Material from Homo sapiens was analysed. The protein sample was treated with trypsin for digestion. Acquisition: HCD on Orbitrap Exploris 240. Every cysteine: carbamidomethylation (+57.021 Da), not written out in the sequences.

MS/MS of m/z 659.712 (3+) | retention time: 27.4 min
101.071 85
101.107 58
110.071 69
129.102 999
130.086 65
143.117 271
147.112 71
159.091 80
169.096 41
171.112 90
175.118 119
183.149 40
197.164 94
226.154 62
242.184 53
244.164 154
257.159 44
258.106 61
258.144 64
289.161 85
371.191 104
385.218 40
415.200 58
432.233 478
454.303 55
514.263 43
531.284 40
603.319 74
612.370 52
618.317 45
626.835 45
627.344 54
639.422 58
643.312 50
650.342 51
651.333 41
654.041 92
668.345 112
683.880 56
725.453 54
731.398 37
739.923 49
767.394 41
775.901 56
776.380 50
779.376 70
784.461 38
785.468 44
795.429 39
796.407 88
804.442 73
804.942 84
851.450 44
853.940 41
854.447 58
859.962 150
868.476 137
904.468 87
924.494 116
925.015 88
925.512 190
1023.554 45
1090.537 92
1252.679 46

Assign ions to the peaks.
y_1 +K 147.112
y_4 +QQQ 531.284
y_5 +H 668.345
y_6 +Q 796.407
y_7 +K 924.494
y_8 +V 1023.554
y_10 +TQ 1252.679
y_10^2 626.835
y_12^2 +IL 739.923
y_13^2 +E 804.442
y_14^2 +Q 868.476
y_15^2 +I 925.015
b_2 +KI 242.184
b_5 +QEI 612.370
b_6 +L 725.453
y_1-H2O 129.102
y_1-NH3 130.086
y_2-H2O 257.159
y_2-NH3 258.144
y_3-H2O 385.218
y_4-NH3 514.263
y_5-NH3 651.333
y_6-NH3 779.376
y_10-NH3^2 618.317
y_12-NH3^2 731.398
y_13-H2O^2 795.429
y_14-NH3^2 859.962
a_1 101.107
p-NH3^3 654.041
int IQE 371.191
Q immonium 101.071
H immonium 110.071
y_13^2 M+1 804.942
y_15^2 M+1 925.512

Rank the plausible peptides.
KIQEILTQVKQHQQQK 99%

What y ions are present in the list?
y1, y4, y5, y6, y7, y8, y10, y12, y13, y14 and y15.

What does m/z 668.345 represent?
m/z 668.345 is due to y_5, that is, the last 5 residues (HQQQK), charge 1+.

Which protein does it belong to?
Insulin-like growth factor 2 mRNA-binding protein 3 (IGF2BP3, O00425), residues 552 to 567.

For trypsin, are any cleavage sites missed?
2; cleavage was missed after K1 and K10.